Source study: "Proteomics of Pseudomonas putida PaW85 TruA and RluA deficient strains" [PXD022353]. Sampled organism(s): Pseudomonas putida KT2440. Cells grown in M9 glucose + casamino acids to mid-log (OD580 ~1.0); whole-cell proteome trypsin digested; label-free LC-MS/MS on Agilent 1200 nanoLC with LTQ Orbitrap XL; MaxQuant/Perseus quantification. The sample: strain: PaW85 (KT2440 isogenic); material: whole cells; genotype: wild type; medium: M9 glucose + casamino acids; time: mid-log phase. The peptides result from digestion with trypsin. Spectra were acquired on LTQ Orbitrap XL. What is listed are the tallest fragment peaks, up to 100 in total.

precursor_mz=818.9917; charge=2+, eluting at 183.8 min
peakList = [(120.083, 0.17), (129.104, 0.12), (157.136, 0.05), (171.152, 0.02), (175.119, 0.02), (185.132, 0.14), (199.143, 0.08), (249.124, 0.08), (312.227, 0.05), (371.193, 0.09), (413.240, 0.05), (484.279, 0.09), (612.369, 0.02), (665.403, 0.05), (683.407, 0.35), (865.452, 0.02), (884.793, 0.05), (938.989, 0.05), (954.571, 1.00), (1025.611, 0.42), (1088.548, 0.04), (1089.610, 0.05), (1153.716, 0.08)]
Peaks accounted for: y1 +R 175.12 | y10 954.57 | y11 +A 1025.61 | y12 +K 1153.72 | b2 +AL 185.13 | b4 +LD 413.24 | b5 +A 484.28 | b6 +K 612.37 | b7 +A 683.41 | b7-18 665.40 | a2 157.14
Call: ALLDAKAPGIIGAITGR (fairly high, 90%)
PTMs: none
Chemical formula: C73H129N21O21
Calculated monoisotopic mass: 1635.9672 Da
Backbone bonds with an ion: 6 of 16
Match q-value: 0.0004
From protein: 1-(5-phosphoribosyl)-5-[(5-phosphoribosylamino)methylideneamino] imidazole-4-carboxamide isomerase (hisA, Q88R42)
Location: 208-224